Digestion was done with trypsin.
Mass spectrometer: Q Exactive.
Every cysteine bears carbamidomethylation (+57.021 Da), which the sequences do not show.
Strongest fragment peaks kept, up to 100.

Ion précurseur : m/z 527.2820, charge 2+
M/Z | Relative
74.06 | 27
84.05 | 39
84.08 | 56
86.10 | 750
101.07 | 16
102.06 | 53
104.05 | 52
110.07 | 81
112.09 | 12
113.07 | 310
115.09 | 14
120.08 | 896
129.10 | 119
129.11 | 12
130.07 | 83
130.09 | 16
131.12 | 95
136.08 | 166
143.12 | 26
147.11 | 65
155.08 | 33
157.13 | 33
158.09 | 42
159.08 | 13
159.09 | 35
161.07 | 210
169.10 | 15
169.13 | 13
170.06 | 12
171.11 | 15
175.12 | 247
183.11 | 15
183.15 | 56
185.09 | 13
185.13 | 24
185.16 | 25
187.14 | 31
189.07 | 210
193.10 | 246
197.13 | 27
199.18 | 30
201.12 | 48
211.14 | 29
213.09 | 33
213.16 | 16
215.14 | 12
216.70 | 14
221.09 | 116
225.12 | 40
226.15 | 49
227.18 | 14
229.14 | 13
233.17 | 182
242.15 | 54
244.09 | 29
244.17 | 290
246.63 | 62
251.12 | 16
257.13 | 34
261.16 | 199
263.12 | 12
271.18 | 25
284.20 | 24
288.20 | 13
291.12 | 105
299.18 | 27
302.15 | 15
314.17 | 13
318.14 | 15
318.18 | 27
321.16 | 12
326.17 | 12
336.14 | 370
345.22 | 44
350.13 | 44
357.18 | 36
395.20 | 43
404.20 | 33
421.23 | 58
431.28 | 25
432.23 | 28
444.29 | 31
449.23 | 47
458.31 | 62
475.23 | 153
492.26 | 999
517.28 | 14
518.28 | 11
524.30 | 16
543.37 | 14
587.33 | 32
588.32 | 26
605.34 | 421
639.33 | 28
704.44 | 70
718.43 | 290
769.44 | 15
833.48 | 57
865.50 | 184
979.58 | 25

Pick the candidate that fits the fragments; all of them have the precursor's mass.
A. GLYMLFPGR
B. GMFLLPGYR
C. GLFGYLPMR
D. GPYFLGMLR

GMFLLPGYR (B). b and y ions matched: 2 for A, 10 for B, 3 for C and 4 for D.

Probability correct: 0.99
What each peak is: 86.10 (immonium L/I) | 104.05 (immonium M) | 112.09 (immonium R-NH3) | 120.08 (immonium F) | 129.11 (immonium R) | 136.08 (immonium Y) | 155.08 (int PG) | 158.09 (y1-NH3+) | 161.07 (a2+) | 175.12 (y1+) | 183.15 (int LP-CO) | 189.07 (b2+) | 199.18 (int LL-CO) | 211.14 (int LP) | 227.18 (int LL) | 233.17 (int FL-CO) | 246.63 (y4++) | 261.16 (int FL) | 318.14 (int PGY) | 321.16 (y2-NH3+) | 336.14 (b3+) | 395.20 (y3+) | 421.23 (a4+) | 449.23 (b4+) | 475.23 (y4-NH3+) | 492.26 (y4+) | 518.28 (parent-H2O++) | 588.32 (y5-NH3+) | 605.34 (y5+) | 718.43 (y6+) | 865.50 (y7+)
Probable second peptide in the scan: GYEVFGLIR/2 at m/z 527.29, with 221.09 (b2+) | 288.20 (y2+) | 350.13 (b3+) | 458.31 (y4+) | 704.44 (y6+) | 833.48 (y7+)